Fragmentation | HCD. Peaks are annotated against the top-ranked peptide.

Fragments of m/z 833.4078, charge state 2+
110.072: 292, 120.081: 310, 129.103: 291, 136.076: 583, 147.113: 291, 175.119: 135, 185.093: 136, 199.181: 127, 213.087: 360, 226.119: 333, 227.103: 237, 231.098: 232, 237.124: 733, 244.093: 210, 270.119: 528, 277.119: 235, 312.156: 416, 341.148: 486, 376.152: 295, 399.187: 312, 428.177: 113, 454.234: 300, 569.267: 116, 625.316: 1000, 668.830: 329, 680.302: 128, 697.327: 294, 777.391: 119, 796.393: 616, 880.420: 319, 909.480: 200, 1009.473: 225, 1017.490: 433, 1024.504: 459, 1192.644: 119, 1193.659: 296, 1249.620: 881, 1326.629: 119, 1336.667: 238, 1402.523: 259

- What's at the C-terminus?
  The residue is asparagine (N).

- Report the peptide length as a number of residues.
  The peptide is 15 residues long.

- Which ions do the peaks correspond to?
  110.072 imm. H | 185.093 internal-SP | 213.087 b2-H2O | 226.119 internal-PQ | 231.098 b2 | 244.093 internal-QD | 270.119 y2 | 312.156 b3-H2O | 341.148 internal-PQD | 399.187 b4-H2O | 428.177 internal-SPQD | 454.234 y4 | 569.267 y5 | 625.316 y11++ | 668.830 y12++ | 680.302 y6-NH3 | 697.327 y6 | 796.393 y7 | 909.480 y8 | 1024.504 y9 | 1249.620 y11 | 1336.667 y12

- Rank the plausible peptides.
  ETVSPQDIVQDAIHN - high

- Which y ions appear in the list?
  y2, y4, y5, y6, y7, y8, y9, y11 and y12.

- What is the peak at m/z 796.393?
  At m/z 796.393 the ion is y7, which denotes the last 7 residues (VQDAIHN), charge 1+.